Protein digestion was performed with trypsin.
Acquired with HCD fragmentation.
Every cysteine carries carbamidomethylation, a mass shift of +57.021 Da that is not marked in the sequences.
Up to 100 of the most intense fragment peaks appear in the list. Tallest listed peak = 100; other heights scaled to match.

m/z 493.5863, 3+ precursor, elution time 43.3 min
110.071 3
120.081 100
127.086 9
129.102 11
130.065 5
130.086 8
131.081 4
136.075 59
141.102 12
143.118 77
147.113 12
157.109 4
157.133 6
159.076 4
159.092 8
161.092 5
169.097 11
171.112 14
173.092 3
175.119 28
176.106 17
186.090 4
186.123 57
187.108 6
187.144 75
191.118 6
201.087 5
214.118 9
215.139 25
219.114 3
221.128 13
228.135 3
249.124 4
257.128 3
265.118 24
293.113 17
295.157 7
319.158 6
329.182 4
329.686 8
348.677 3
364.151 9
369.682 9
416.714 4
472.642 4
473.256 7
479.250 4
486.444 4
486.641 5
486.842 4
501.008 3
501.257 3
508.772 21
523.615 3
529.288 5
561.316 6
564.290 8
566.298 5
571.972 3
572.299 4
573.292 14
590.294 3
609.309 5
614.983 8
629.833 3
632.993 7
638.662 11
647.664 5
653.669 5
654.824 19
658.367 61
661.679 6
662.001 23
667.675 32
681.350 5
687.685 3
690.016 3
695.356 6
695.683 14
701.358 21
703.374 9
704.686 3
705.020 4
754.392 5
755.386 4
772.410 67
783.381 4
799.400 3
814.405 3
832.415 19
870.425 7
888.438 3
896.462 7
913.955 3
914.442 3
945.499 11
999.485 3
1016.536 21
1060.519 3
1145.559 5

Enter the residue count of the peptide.
13 residues in total.

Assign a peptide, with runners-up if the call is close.
GIYEALELRDGDK
Estimated confidence: 0.99

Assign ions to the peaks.
129.102 y1-H2O; 130.086 y1-NH3; 136.075 Y immonium; 143.118 a2; 147.113 y1; 171.112 b2; 319.158 y3; 364.151 int. YEA; 416.714 y7 2+; 473.256 y8 2+; 508.772 y9 2+; 564.290 y10-H2O 2+; 573.292 y10 2+; 590.294 y5; 609.309 b11 2+; 654.824 y11 2+; 703.374 y6; 814.405 y7-H2O; 832.415 y7; 945.499 y8; 1016.536 y9

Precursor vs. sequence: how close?
Compared with the calculated m/z (493.5877), the error amounts to -2.8 ppm.

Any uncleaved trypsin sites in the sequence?
Yes; the enzyme missed 1, after R9.

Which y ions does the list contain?
y1, y3, y5, y6, y7, y8, y9, y10 and y11.